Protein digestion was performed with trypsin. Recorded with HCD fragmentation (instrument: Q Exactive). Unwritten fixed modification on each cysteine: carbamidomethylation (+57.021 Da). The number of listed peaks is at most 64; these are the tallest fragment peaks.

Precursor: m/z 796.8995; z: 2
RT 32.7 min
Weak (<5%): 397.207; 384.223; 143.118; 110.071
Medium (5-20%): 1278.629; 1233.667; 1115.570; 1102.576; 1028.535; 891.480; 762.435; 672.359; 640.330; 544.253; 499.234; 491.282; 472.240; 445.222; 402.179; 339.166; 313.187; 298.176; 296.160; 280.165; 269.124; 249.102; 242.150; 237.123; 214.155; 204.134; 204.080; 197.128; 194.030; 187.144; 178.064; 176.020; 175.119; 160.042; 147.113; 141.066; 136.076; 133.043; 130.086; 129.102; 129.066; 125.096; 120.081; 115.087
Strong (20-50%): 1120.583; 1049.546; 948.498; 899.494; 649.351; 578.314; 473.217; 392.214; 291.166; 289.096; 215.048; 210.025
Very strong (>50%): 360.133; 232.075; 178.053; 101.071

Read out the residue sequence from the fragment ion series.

Taking the precursor at m/z 796.8995 with its charge of 2+, we get a neutral mass of 1591.784 Da.

y ions, from the C-terminus, starting at water plus a proton (19.018):
y1 147.113: +128.095 = K
y2 204.134: +57.021 = G
y3 291.166: +87.032 = S
y4 392.214: +101.048 = T
y5 491.282: +99.068 = V
y6 578.314: +87.032 = S
y7 649.351: +71.037 = A
y8 762.435: +113.084 = L/I
y9 891.480: +129.045 = E
y10 948.498: +57.018 = G
y11 1049.546: +101.048 = T
y12 1120.583: +71.037 = A
y13 1233.667: +113.084 = L/I
Going from the last y ion to the whole peptide (MH+): 359.12 = an unread stretch

b series (read from the N-terminus; start 1.007, a proton):
b2 232.075: +231.068 = a gap that may be A + C(+57.02) (this step gives no order)
b3 360.133: +128.058 = Q
b4 473.217: +113.084 = L/I
b5 544.253: +71.036 = A

These singly charged ions give only part of the sequence: [231.068]QLATGELASVTSGK. L = Leu or Ile.

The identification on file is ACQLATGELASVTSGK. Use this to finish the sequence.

231.068: AC[Carbamidomethyl], 231.068 by calculation
Total: 1591.788 Da calculated, 1591.784 Da from the precursor.

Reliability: secure, 99%
Fragment assignments: y1 +K 147.113; y2 +G 204.134; y3 +S 291.166; y4 +T 392.214; y5 +V 491.282; y6 +S 578.314; y7 +A 649.351; y8 +L 762.435; y9 +E 891.480; y10 +G 948.498; y11 +T 1049.546; y12 +A 1120.583; y13 +L 1233.667; b2 +AC 232.075; b3 +Q 360.133; b4 +L 473.217; b5 +A 544.253; y1-18 129.102; y1-17 130.086; y12-18 1102.576; y14-18^2+ 672.359; a2 204.080; a4 445.222; int(QL-28) 214.155; int(QL) 242.150; int(CQ) 289.096; int(QLA) 313.187; int(CQL) 402.179; immonium Q 101.071; immonium C(cam) 133.043